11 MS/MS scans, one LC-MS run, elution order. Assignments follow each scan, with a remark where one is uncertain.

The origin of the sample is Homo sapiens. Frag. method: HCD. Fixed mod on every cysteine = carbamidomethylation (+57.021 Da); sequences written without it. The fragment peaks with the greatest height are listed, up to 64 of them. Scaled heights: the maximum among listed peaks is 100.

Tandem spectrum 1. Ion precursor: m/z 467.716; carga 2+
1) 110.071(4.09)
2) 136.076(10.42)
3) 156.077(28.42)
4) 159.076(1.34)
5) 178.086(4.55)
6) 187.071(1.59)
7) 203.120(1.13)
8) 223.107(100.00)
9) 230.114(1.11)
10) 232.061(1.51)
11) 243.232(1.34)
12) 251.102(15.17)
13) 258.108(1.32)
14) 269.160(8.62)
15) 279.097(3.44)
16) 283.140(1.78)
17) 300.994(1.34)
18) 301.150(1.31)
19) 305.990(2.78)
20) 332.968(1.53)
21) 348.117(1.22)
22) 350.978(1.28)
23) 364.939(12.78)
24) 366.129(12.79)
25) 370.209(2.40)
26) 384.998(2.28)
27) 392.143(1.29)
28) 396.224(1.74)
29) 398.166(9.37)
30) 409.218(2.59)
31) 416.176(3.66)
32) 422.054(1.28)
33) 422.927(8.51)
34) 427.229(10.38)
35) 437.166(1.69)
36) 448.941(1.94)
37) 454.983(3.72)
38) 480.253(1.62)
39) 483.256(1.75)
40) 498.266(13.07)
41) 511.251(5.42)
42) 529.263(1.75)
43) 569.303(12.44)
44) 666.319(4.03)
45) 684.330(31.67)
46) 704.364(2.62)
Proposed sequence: SYDAAGTIH [99%]
Elemental formula: C40H59N11O15 | Bonds covered: 7 of 8
Peak identities:
* 110.071 = H immonium
* 136.076 = Y immonium
* 156.077 = y1
* 159.076 = internal GT
* 187.071 = internal DA
* 223.107 = a2
* 230.114 = internal AGT
* 251.102 = b2
* 258.108 = internal DAA
* 269.160 = y2
* 279.097 = internal YD
* 301.150 = internal AAGT
* 348.117 = b3-H2O
* 366.129 = b3
* 370.209 = y3
* 409.218 = y4-H2O
* 427.229 = y4
* 437.166 = b4
* 480.253 = y5-H2O
* 498.266 = y5
* 569.303 = y6
* 666.319 = y7-H2O
* 684.330 = y7

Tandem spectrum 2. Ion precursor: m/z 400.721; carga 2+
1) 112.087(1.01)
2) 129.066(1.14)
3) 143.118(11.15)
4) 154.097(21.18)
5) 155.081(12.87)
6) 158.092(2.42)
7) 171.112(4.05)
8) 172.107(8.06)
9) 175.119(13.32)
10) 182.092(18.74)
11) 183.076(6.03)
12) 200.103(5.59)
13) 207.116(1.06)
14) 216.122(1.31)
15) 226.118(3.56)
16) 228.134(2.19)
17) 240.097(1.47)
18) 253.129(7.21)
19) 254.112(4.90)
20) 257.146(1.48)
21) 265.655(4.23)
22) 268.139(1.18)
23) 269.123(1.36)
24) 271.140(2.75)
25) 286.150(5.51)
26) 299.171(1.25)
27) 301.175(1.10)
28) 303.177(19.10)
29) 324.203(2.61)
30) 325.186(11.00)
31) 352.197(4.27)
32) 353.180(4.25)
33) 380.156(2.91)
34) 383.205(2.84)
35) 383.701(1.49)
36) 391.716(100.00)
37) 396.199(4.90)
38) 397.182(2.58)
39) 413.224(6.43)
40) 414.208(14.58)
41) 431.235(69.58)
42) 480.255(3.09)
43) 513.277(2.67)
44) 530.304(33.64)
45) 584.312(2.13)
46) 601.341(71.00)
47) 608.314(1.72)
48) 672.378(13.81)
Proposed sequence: QAAVQQR [99%]
Elemental formula: C32H57N13O11 | Bonds covered: 6 of 6
Peak identities:
* 112.087 = R-NH3 immonium
* 143.118 = internal AV-CO
* 158.092 = y1-NH3
* 171.112 = internal AV
* 172.107 = a2
* 175.119 = y1
* 182.092 = b2-H2O
* 183.076 = b2-NH3
* 200.103 = b2
* 228.134 = internal VQ
* 253.129 = b3-H2O
* 254.112 = b3-NH3
* 265.655 = y4++
* 271.140 = b3
* 286.150 = y2-NH3
* 299.171 = internal AVQ
* 301.175 = y5++
* 303.177 = y2
* 352.197 = b4-H2O
* 353.180 = b4-NH3
* 391.716 = parent-H2O++
* 413.224 = y3-H2O
* 414.208 = y3-NH3
* 431.235 = y3
* 480.255 = b5-H2O
* 513.277 = y4-NH3
* 530.304 = y4
* 584.312 = y5-NH3
* 601.341 = y5
* 608.314 = b6-H2O
* 672.378 = y6

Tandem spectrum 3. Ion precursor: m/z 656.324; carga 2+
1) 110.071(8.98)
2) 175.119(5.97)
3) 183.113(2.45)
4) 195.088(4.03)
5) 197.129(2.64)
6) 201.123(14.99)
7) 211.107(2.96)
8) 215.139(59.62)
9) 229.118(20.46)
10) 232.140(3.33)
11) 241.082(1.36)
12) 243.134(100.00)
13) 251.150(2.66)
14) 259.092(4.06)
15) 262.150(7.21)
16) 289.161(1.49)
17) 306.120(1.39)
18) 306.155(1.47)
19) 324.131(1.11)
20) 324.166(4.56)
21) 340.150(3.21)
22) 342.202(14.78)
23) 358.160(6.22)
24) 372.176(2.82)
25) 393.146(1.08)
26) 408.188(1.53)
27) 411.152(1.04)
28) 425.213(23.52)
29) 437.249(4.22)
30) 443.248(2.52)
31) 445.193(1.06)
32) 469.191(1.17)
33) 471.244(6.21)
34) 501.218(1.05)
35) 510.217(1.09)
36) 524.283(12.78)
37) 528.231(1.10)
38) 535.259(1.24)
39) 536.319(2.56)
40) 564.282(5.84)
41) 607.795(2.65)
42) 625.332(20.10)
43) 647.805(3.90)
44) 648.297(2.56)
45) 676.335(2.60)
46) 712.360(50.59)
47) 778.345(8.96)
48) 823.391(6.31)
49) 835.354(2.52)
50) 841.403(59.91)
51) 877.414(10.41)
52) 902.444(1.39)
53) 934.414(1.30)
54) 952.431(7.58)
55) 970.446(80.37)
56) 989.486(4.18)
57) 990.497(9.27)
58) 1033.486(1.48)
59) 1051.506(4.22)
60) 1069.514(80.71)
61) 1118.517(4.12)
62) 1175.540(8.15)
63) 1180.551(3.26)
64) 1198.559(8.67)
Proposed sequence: LEVEESTVYSR [99%]
Elemental formula: C56H90N14O22 | Bonds covered: 10 of 10
Peak identities:
* 175.119 = y1
* 183.113 = internal TV-H2O
* 201.123 = internal TV
* 211.107 = internal EV-H2O
* 215.139 = a2
* 229.118 = internal EV
* 241.082 = internal EE-H2O
* 243.134 = b2
* 259.092 = internal EE
* 262.150 = y2
* 340.150 = internal EVE-H2O
* 342.202 = b3
* 358.160 = internal EVE
* 408.188 = y3-NH3
* 425.213 = y3
* 443.248 = a4
* 445.193 = internal VEES
* 471.244 = b4
* 524.283 = y4
* 535.259 = y9++
* 625.332 = y5
* 647.805 = parent-NH3++
* 712.360 = y6
* 823.391 = y7-H2O
* 841.403 = y7
* 952.431 = y8-H2O
* 970.446 = y8
* 1051.506 = y9-H2O
* 1069.514 = y9
* 1180.551 = y10-H2O
* 1198.559 = y10

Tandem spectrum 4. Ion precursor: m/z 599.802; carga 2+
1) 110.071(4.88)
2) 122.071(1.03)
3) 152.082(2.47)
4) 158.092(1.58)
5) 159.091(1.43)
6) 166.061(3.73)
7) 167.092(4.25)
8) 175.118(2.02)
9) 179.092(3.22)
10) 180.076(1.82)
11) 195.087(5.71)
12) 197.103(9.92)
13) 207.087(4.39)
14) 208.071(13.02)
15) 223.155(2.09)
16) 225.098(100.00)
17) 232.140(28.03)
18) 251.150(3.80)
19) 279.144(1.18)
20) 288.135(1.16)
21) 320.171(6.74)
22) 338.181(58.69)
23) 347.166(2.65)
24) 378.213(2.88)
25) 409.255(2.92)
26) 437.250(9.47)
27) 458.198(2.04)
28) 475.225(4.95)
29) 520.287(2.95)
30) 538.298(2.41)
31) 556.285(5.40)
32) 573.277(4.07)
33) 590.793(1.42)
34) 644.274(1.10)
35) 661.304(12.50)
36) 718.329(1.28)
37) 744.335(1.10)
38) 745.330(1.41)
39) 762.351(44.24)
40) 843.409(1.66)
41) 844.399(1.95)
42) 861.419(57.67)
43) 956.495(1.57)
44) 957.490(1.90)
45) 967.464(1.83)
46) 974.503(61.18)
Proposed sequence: SHLVTWQDGR [99%]
Elemental formula: C52H79N17O16 | Bonds covered: 9 of 9
Peak identities:
* 110.071 = H immonium
* 158.092 = y1-NH3
* 159.091 = W immonium
* 175.118 = y1
* 197.103 = a2
* 207.087 = b2-H2O
* 223.155 = internal HL-CO
* 225.098 = b2
* 232.140 = y2
* 251.150 = internal HL
* 288.135 = internal TW
* 320.171 = b3-H2O
* 338.181 = b3
* 347.166 = y3
* 409.255 = a4
* 437.250 = b4
* 458.198 = y4-NH3
* 475.225 = y4
* 520.287 = b5-H2O
* 538.298 = b5
* 556.285 = y9++
* 590.793 = parent-H2O++
* 644.274 = y5-NH3
* 661.304 = y5
* 744.335 = y6-H2O
* 745.330 = y6-NH3
* 762.351 = y6
* 843.409 = y7-H2O
* 844.399 = y7-NH3
* 861.419 = y7
* 956.495 = y8-H2O
* 967.464 = b8
* 974.503 = y8

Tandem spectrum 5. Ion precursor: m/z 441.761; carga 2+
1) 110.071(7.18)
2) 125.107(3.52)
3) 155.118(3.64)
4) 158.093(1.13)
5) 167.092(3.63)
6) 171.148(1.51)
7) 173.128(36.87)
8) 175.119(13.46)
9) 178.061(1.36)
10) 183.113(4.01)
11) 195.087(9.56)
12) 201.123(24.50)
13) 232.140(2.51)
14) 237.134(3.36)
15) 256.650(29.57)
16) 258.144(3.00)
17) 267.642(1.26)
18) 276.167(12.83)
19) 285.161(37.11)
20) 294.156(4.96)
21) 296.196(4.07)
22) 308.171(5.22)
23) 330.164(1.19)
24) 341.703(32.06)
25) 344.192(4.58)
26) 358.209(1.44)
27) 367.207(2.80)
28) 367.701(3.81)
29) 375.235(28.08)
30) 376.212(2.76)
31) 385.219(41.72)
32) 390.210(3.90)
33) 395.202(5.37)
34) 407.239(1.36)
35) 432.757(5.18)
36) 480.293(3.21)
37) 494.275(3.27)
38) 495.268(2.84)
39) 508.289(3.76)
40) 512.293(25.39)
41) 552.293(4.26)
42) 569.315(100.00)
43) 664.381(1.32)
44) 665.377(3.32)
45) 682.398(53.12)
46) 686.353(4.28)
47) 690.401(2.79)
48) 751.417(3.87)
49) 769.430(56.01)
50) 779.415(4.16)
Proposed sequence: LSLGHVTR [99%]
Elemental formula: C38H67N13O11 | Bonds covered: 7 of 7
Peak identities:
* 110.071 = H immonium
* 158.093 = y1-NH3
* 167.092 = internal GH-CO
* 173.128 = a2
* 175.119 = y1
* 183.113 = b2-H2O
* 195.087 = internal GH
* 201.123 = b2
* 237.134 = internal HV
* 256.650 = y4++
* 258.144 = internal SLG
* 276.167 = y2
* 285.161 = y5++
* 294.156 = internal GHV
* 296.196 = b3-H2O
* 308.171 = internal LGH
* 341.703 = y6++
* 358.209 = y3-NH3
* 375.235 = y3
* 376.212 = y7-H2O++
* 385.219 = y7++
* 395.202 = internal SLGH
* 407.239 = internal LGHV
* 432.757 = parent-H2O++
* 480.293 = a5
* 495.268 = y4-NH3
* 508.289 = b5
* 512.293 = y4
* 552.293 = y5-NH3
* 569.315 = y5
* 664.381 = y6-H2O
* 665.377 = y6-NH3
* 682.398 = y6
* 751.417 = y7-H2O
* 769.430 = y7

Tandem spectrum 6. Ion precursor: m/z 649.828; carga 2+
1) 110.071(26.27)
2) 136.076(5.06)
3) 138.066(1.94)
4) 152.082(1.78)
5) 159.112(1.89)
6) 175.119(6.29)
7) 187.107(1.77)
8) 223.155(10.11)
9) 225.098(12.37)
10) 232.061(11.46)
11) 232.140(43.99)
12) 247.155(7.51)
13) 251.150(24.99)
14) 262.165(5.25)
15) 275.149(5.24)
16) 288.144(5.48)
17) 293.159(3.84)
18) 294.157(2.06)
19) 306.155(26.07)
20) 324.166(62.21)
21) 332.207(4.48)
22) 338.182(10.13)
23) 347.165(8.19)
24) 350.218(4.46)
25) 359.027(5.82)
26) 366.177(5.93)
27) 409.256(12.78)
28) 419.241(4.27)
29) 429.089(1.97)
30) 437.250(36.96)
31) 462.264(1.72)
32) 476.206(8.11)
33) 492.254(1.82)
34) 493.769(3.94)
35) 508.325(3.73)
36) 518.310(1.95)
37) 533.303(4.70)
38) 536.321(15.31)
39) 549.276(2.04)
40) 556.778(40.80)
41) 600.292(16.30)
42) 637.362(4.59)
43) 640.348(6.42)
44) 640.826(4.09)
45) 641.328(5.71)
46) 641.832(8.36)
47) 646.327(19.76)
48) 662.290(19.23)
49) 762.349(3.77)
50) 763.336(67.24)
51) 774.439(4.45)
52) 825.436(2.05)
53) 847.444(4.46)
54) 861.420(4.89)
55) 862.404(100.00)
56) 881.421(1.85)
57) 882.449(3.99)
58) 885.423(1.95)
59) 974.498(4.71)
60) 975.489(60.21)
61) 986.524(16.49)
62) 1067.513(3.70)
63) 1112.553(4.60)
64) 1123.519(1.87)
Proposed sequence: VSHLVTWQ[+0.9840]DGR [99%]
Elemental formula: C57H87N17O18 | Bonds covered: 10 of 10
Peak identities:
* 110.071 = H immonium
* 159.112 = a2
* 175.119 = y1
* 187.107 = b2
* 223.155 = internal HL-CO
* 225.098 = internal SH
* 232.140 = y2
* 251.150 = internal HL
* 306.155 = b3-H2O
* 324.166 = b3
* 338.182 = internal SHL
* 347.165 = y3
* 350.218 = internal HLV
* 409.256 = a4
* 419.241 = b4-H2O
* 437.250 = b4
* 476.206 = y4
* 508.325 = a5
* 518.310 = b5-H2O
* 536.321 = b5
* 556.778 = y9++
* 600.292 = y10++
* 637.362 = b6
* 640.826 = parent-H2O++
* 641.328 = parent-H2O++ isotope
* 641.832 = parent-H2O++ 2nd isotope
* 662.290 = y5
* 763.336 = y6
* 862.404 = y7
* 975.489 = y8
* 1067.513 = b9
* 1112.553 = y9

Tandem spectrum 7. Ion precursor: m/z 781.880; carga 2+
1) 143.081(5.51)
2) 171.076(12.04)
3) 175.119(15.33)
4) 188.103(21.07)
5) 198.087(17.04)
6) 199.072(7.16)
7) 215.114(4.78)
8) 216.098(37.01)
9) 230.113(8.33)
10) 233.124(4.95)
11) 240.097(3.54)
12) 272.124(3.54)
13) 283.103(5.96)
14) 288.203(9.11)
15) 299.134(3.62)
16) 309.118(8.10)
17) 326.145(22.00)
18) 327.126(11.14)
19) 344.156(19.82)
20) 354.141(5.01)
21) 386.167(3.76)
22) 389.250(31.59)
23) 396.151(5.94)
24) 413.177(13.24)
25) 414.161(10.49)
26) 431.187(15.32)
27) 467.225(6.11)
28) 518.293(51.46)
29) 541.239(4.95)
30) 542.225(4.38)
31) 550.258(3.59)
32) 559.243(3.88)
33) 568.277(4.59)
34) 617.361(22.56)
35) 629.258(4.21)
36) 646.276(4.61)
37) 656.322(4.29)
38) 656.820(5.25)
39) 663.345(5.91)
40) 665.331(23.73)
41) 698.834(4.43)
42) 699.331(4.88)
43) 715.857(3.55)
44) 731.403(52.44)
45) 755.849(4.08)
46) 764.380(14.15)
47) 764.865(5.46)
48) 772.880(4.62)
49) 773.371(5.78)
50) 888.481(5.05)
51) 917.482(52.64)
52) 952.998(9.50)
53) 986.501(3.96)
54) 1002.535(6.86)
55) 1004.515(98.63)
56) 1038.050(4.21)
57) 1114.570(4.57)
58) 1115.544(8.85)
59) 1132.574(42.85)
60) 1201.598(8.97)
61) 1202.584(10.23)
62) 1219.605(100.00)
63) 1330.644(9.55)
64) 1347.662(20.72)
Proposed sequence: NTQSQSWNVETLR [99%]
Elemental formula: C65H103N21O24 | Bonds covered: 11 of 12
Peak identities:
* 175.119 = y1
* 188.103 = a2
* 198.087 = b2-H2O
* 199.072 = b2-NH3
* 216.098 = b2
* 230.113 = internal TQ
* 288.203 = y2
* 326.145 = b3-H2O
* 327.126 = b3-NH3
* 344.156 = b3
* 389.250 = y3
* 413.177 = b4-H2O
* 414.161 = b4-NH3
* 431.187 = b4
* 518.293 = y4
* 541.239 = b5-H2O
* 542.225 = b5-NH3
* 559.243 = b5
* 617.361 = y5
* 629.258 = b6-NH3
* 646.276 = b6
* 665.331 = y11-H2O++
* 715.857 = y12-H2O++
* 731.403 = y6
* 772.880 = parent-H2O++
* 773.371 = parent-NH3++
* 917.482 = y7
* 986.501 = y8-H2O
* 1004.515 = y8
* 1114.570 = y9-H2O
* 1115.544 = y9-NH3
* 1132.574 = y9
* 1201.598 = y10-H2O
* 1202.584 = y10-NH3
* 1219.605 = y10
* 1330.644 = y11-NH3
* 1347.662 = y11

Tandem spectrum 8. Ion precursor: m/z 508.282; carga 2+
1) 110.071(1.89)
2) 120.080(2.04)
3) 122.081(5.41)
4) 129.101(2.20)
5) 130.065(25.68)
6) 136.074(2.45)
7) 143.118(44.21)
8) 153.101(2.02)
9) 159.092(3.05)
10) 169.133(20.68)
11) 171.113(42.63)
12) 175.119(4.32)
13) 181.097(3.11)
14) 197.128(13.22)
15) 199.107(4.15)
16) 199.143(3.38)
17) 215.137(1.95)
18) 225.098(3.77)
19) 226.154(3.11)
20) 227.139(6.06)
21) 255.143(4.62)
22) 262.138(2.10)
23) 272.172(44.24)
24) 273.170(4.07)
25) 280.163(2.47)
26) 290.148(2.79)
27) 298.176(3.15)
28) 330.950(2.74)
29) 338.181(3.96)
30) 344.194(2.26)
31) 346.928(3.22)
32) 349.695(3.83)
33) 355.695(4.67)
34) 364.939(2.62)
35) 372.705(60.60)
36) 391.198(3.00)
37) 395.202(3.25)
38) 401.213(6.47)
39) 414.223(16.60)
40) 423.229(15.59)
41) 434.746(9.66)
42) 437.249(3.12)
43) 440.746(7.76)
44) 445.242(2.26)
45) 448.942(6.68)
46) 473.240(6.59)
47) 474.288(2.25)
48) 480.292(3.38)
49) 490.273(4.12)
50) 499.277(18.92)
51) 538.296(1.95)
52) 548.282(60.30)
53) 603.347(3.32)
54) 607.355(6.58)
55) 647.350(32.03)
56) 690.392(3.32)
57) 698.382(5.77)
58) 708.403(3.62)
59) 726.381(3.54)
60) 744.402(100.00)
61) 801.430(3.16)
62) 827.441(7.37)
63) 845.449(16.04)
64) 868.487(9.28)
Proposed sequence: GITPVFEPR [99%]
Elemental formula: C47H74N12O13 | Bonds covered: 7 of 8
Peak identities:
* 120.080 = F immonium
* 143.118 = a2
* 153.101 = b2-H2O
* 169.133 = internal PV-CO
* 171.113 = b2
* 175.119 = y1
* 181.097 = internal TP-H2O
* 197.128 = internal PV
* 199.107 = internal TP
* 215.137 = internal IT
* 255.143 = y2-NH3
* 272.172 = y2
* 280.163 = internal TPV-H2O
* 298.176 = internal TPV
* 344.194 = internal PVF
* 372.705 = y6++
* 401.213 = y3
* 414.223 = y7-H2O++
* 423.229 = y7++
* 445.242 = internal TPVF
* 473.240 = internal PVFE
* 499.277 = parent-H2O++
* 548.282 = y4
* 647.350 = y5
* 726.381 = b7-H2O
* 827.441 = y7-H2O
* 845.449 = y7

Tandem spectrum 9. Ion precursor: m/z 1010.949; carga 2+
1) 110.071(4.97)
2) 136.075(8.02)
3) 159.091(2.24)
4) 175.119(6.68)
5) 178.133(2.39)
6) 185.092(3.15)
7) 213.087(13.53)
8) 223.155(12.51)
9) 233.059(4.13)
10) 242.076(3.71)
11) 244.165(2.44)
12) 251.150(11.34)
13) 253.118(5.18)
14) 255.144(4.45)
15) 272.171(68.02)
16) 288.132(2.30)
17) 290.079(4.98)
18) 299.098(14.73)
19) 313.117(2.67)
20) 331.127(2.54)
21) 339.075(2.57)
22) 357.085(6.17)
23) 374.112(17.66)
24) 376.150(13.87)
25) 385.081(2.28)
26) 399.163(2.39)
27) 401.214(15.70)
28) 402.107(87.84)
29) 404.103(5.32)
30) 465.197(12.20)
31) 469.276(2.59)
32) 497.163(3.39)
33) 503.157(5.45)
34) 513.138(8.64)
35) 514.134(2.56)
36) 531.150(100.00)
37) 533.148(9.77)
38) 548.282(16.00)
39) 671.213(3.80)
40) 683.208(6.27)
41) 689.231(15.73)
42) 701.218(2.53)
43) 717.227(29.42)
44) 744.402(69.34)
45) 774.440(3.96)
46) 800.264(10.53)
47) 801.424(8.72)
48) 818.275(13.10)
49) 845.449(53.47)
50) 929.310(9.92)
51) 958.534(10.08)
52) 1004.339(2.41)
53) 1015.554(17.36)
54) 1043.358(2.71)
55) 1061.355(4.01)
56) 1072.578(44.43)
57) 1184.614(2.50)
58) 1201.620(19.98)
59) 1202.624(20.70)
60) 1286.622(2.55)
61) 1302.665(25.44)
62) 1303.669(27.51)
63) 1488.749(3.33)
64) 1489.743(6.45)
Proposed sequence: GQ[+0.9840]GCEWTEGGITPVFEPR [80%]; or GQGCEWTEGGITPVFEPR with an M+1 precursor [10%]
Peak identities, taking the likeliest candidate:
* 159.091 = W immonium
* 175.119 = y1
* 255.144 = y2-NH3
* 272.171 = y2
* 401.214 = y3
* 548.282 = y4
* 744.402 = y6
* 845.449 = y7
* 958.534 = y8
* 1015.554 = y9
* 1072.578 = y10
* 1201.620 = y11
* 1202.624 = y11 isotope
* 1302.665 = y12
* 1303.669 = y12 isotope
* 1488.749 = y13

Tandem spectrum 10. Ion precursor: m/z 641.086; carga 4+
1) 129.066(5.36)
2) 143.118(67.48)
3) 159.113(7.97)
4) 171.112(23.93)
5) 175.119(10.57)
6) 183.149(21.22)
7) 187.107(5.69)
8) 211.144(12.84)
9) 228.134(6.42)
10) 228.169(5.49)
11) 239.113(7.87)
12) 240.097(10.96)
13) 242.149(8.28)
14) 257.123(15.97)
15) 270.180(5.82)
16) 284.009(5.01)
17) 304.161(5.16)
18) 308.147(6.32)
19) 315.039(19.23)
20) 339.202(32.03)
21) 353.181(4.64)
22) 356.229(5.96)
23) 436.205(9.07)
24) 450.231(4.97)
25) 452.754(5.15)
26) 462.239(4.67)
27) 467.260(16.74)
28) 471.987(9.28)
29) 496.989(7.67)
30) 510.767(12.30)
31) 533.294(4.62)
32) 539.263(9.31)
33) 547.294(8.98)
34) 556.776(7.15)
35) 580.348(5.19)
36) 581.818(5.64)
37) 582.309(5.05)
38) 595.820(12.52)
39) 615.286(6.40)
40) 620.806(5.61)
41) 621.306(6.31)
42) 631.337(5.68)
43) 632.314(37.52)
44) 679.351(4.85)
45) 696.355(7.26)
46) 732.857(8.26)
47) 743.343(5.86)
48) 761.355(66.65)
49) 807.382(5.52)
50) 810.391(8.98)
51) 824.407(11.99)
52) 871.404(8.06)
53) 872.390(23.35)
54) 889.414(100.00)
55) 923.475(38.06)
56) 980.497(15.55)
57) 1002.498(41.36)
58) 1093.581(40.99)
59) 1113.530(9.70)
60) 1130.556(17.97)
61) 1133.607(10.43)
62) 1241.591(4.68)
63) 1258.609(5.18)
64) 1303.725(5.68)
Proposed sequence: GIVQNLHSMLPIQQLQDWGVER [99%]
Elemental formula: C113H181N33O33S | Bonds covered: 12 of 21
Peak identities:
* 143.118 = a2
* 171.112 = b2
* 175.119 = y1
* 183.149 = internal LP-CO
* 211.144 = internal LP
* 228.134 = internal VQ
* 242.149 = internal IQ
* 257.123 = internal QQ
* 270.180 = b3
* 304.161 = y2
* 339.202 = internal PIQ
* 436.205 = y7-H2O++
* 467.260 = internal PIQQ
* 547.294 = b10++
* 556.776 = y9-H2O++
* 580.348 = internal PIQQL
* 595.820 = b11++
* 620.806 = y10-H2O++
* 621.306 = y10-H2O++ isotope
* 743.343 = y6-H2O
* 761.355 = y6
* 871.404 = y7-H2O
* 872.390 = y7-NH3
* 889.414 = y7
* 980.497 = b9
* 1002.498 = y8
* 1093.581 = b10
* 1113.530 = y9-NH3
* 1130.556 = y9
* 1241.591 = y10-NH3
* 1258.609 = y10
* 1303.725 = b12

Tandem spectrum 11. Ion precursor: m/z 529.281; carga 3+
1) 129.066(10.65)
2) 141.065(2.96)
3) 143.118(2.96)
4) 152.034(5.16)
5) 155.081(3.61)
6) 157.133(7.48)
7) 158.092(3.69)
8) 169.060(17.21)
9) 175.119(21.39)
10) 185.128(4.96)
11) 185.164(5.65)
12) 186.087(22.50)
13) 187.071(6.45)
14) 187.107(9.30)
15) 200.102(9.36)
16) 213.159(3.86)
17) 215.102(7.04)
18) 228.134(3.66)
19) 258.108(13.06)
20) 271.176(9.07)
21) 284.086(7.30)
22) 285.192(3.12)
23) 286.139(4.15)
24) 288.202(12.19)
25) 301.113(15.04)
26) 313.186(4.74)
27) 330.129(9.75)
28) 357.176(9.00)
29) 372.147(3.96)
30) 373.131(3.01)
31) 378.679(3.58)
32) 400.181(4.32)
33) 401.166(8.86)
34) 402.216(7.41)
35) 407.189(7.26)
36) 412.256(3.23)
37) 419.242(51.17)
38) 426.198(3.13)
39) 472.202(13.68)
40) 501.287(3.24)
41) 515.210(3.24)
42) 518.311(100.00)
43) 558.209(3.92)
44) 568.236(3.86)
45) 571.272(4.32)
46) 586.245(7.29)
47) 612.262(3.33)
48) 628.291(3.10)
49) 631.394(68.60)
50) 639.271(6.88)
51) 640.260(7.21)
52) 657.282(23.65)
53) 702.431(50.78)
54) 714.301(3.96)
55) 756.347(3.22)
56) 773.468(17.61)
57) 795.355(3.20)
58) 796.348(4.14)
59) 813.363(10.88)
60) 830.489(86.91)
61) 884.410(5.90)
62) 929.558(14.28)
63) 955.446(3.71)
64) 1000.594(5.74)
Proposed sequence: GQDVDAAVGAALVMLR [99%]
Elemental formula: C67H116N20O22S | Bonds covered: 14 of 15
Peak identities:
* 129.066 = internal GA
* 157.133 = internal AL-CO
* 158.092 = a2
* 169.060 = b2-NH3
* 175.119 = y1
* 185.128 = internal AL
* 185.164 = internal LV-CO
* 186.087 = b2
* 187.071 = internal DA
* 187.107 = internal DV-CO
* 200.102 = internal GAA
* 213.159 = internal LV
* 215.102 = internal DV
* 228.134 = internal AVG
* 258.108 = internal DAA
* 271.176 = y2-NH3
* 284.086 = b3-NH3
* 286.139 = internal VDA
* 288.202 = y2
* 301.113 = b3
* 313.186 = internal GAAL
* 330.129 = internal DVD
* 357.176 = internal VDAA
* 400.181 = b4
* 401.166 = internal DVDA
* 402.216 = y3-NH3
* 419.242 = y3
* 501.287 = y4-NH3
* 515.210 = b5
* 518.311 = y4
* 568.236 = b6-H2O
* 586.245 = b6
* 631.394 = y5
* 639.271 = b7-H2O
* 640.260 = b7-NH3
* 657.282 = b7
* 702.431 = y6
* 756.347 = b8
* 773.468 = y7
* 795.355 = b9-H2O
* 796.348 = b9-NH3
* 830.489 = y8
* 884.410 = b10
* 929.558 = y9
* 955.446 = b11
* 1000.594 = y10